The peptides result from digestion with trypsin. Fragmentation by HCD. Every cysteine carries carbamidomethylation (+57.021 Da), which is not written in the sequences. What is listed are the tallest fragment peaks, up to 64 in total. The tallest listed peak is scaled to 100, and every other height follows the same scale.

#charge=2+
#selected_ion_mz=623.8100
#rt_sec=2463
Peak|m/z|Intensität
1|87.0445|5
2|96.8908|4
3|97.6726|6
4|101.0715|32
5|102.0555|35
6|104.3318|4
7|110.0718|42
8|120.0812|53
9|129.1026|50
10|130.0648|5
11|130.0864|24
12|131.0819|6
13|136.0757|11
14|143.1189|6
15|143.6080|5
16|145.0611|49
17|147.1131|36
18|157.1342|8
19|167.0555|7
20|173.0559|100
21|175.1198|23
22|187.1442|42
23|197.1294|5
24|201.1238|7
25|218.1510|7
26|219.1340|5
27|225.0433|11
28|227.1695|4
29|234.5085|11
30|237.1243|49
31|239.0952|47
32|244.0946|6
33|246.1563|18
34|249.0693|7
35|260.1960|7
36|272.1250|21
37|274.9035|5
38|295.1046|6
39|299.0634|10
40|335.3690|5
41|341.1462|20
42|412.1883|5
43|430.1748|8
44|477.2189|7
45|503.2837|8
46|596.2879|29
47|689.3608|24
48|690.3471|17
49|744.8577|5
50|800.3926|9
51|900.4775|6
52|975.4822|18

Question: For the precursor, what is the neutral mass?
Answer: That works out to 1245.605 Da: (m/z − 1.00728) × 2.

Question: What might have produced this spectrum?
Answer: [Carbamyl]-EVSAQWDQLK, 0.99

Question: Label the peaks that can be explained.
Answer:
* 101.07 = Q immonium
* 102.06 = E immonium
* 129.10 = y1-H2O
* 130.09 = y1-NH3
* 145.06 = a1
* 147.11 = y1
* 173.06 = b1
* 260.20 = y2
* 272.13 = b2
* 341.15 = b3-H2O
* 412.19 = b4-H2O
* 430.17 = QWD internal
* 503.28 = y4
* 689.36 = y5
* 800.39 = y6-NH3
* 975.48 = y8